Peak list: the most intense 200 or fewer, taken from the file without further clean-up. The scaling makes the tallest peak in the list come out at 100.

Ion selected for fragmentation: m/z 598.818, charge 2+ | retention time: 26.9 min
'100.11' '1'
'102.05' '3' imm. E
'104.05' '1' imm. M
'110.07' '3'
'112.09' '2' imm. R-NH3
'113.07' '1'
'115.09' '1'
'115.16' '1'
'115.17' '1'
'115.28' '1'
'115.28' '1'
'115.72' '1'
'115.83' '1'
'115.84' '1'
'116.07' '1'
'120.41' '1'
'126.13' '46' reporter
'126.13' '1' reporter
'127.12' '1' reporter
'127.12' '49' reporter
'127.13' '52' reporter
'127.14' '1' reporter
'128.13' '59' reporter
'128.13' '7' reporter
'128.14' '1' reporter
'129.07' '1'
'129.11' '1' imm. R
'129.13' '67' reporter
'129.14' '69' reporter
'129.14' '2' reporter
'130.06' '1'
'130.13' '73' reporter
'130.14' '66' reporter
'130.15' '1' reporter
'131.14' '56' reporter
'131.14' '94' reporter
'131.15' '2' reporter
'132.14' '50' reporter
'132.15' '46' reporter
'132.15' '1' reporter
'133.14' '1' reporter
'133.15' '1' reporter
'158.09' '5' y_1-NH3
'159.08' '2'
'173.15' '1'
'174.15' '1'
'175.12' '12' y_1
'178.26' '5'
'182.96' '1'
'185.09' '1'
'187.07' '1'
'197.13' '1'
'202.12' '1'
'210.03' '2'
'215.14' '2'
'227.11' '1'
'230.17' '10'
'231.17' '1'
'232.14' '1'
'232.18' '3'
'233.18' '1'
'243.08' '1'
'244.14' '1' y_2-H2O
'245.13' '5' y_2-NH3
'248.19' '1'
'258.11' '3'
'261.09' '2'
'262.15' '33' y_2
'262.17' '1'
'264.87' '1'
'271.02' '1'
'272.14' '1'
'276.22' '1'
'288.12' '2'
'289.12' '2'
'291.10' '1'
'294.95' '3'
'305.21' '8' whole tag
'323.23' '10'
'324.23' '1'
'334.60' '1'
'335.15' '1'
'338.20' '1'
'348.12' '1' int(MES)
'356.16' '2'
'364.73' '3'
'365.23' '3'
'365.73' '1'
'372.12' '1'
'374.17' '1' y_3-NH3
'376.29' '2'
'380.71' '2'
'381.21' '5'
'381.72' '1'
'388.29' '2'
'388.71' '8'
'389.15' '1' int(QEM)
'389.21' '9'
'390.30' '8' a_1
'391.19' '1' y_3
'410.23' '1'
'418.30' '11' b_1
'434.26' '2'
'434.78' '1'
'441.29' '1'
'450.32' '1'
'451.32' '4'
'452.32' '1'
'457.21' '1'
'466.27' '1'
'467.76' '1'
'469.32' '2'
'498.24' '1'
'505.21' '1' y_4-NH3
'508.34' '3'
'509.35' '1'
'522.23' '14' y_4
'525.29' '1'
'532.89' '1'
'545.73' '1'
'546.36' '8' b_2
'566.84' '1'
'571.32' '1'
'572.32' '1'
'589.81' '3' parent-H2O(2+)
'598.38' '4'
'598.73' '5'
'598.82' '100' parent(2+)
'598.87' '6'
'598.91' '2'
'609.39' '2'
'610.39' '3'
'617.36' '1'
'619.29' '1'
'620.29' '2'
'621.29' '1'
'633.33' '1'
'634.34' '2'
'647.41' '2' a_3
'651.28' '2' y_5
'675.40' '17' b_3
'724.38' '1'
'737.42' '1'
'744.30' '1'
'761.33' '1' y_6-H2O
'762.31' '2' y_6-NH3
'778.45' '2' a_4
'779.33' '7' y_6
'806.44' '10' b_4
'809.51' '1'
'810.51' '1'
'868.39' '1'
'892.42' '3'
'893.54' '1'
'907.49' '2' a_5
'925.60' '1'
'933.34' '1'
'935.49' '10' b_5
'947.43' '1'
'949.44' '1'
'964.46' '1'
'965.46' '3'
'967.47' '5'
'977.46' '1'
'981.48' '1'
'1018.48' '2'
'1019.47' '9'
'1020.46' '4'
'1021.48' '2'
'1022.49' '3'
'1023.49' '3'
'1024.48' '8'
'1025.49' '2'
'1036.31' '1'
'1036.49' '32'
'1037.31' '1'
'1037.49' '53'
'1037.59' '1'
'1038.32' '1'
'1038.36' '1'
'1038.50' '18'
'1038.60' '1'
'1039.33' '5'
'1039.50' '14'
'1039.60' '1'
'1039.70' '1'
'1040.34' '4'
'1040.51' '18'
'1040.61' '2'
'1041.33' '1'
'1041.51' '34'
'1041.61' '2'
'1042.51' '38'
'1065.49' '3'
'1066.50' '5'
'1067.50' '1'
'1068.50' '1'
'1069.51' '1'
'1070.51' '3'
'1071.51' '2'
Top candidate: (tmtpro)-IQEMESR
Conf.: 99%
Modified residues: a TMTpro tag on the N-terminus
Bonds covered: 6 of 6
From protein: Protein NipSnap homolog 2 (Nipsnap2, O55126)
Residues: 264-270
Measured neutral mass: 1195.621 Da

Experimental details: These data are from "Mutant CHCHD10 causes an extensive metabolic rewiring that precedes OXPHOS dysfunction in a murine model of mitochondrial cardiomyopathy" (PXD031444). Species of origin: Mus musculus. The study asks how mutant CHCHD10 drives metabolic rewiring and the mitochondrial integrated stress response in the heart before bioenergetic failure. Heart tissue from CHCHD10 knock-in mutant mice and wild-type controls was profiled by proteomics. Experimental condition: material: heart. Digest: trypsin. Acquisition: HCD on Orbitrap Fusion Lumos.